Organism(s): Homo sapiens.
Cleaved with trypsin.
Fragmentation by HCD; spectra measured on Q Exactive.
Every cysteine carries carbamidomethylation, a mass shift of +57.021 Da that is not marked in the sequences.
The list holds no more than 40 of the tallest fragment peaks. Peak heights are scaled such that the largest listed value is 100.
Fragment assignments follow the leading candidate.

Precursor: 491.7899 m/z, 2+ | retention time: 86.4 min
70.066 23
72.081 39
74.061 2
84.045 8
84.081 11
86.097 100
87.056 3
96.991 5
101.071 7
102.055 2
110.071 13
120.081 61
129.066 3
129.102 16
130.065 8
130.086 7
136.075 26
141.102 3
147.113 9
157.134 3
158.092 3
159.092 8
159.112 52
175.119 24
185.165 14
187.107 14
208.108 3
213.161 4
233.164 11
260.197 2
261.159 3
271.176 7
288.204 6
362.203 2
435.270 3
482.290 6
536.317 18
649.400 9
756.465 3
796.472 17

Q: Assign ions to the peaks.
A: 175.119 y1 +R | 288.204 y2 +L | 435.270 y3 +F | 536.317 y4 +T | 649.400 y5 +L | 796.472 y6 +F | 187.107 b2 +SV | 158.092 y1-NH3 | 271.176 y2-NH3 | 159.112 a2 | 233.164 FL-CO internal | 261.159 FL internal | 362.203 FLT internal | 72.081 imm V | 74.061 imm T | 86.097 imm L/I | 120.081 imm F

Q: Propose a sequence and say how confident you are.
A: SVFLTFLR, almost certain

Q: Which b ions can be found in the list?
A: b2.

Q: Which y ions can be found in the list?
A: y1, y2, y3, y4, y5 and y6.

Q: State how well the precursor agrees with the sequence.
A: With a calculated m/z of 491.7897, the error comes to +0.5 ppm.